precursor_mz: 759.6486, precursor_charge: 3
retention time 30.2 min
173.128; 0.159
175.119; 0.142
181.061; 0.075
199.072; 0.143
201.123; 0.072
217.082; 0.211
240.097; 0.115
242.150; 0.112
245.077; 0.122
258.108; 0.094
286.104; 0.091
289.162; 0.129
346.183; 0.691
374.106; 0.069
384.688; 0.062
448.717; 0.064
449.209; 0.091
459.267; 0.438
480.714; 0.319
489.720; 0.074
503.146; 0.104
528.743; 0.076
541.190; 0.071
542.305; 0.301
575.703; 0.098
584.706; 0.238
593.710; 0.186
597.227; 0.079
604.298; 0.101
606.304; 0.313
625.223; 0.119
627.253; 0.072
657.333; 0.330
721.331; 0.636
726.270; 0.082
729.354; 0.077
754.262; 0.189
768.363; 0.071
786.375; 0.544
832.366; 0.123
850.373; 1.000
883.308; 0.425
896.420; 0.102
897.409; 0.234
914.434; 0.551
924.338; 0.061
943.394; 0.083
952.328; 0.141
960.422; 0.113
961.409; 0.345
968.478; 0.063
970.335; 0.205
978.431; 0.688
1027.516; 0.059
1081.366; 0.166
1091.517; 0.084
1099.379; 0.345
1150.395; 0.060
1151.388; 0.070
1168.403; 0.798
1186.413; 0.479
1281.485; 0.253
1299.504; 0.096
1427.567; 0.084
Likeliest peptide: DEENHEESESLQEDM(+15.99)LGNR
Estimated confidence: almost certain
Competing matches: none
Modified residues: oxidation on M15
Chemical formula: C88H137N27O42S
Share of listed intensity explained: 86%
Bond coverage: 15 of 18
Organism: Homo sapiens
Neutral mass: 2275.924 Da
Labelled peaks: 173.128 (SL-CO internal), 175.119 (y(1)), 201.123 (SL internal), 217.082 (a(2)), 240.097 (QE-H2O internal), 242.150 (LQ internal), 245.077 (b(2)), 258.108 (QE internal), 289.162 (y(2)), 346.183 (y(3)), 459.267 (y(4)), 480.714 (y(8)-H2O++), 489.720 (y(8)++), 541.190 (b(9)-H2O++), 542.305 (y(5)-CH4SO), 584.706 (b(10)-H2O++), 593.710 (b(10)++), 597.227 (a(5)), 606.304 (y(5)), 625.223 (b(5)), 657.333 (y(6)-CH4SO), 721.331 (y(6)), 726.270 (a(6)), 754.262 (b(6)), 786.375 (y(7)-CH4SO), 832.366 (y(7)-H2O), 850.373 (y(7)), 883.308 (b(7)), 914.434 (y(8)-CH4SO), 952.328 (b(8)-H2O), 960.422 (y(8)-H2O), 961.409 (y(8)-NH3), 970.335 (b(8)), 978.431 (y(8)), 1027.516 (y(9)-CH4SO), 1081.366 (b(9)-H2O), 1091.517 (y(9)), 1099.379 (b(9)), 1168.403 (b(10)-H2O), 1186.413 (b(10)), 1281.485 (b(11)-H2O), 1299.504 (b(11)), 1427.567 (b(12))

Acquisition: Material from Homo sapiens was analysed. Proteins were digested with trypsin. Fragmentation by HCD.